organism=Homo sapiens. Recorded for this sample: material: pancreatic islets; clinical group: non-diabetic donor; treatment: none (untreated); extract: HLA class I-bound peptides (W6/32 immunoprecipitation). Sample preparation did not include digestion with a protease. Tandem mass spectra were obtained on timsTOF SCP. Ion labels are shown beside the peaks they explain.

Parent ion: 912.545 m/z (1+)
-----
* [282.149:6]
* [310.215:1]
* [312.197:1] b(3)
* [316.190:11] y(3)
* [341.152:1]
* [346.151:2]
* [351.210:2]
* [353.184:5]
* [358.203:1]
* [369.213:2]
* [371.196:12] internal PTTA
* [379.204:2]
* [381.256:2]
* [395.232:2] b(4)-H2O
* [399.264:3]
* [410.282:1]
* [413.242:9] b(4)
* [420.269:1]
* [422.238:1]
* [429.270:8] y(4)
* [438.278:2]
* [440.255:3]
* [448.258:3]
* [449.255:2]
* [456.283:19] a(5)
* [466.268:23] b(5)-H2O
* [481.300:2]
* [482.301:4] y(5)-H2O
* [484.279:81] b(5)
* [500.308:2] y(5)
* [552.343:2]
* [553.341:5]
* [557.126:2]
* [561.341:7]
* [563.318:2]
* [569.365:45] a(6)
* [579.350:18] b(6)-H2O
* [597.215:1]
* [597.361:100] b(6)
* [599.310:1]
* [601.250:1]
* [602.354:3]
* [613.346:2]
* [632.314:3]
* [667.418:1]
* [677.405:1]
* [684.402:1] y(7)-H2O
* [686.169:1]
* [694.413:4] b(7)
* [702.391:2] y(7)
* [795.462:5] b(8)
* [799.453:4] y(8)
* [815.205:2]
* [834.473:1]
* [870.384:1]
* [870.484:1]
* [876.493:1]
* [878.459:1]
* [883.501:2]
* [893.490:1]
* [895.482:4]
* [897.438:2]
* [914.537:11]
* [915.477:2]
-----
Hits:
1. LPTTALPTV	99%
Modifications: none; Chemical formula: C42H73N9O13; Calculated mass: 911.5328 Da; Share of listed intensity explained: 77%; Bonds covered: 8 of 8; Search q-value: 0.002; Source protein: MLX-interacting protein (MLXIP, Q9HAP2); Residues: 368-376; Species: Homo sapiens; Neutral mass: 911.538 Da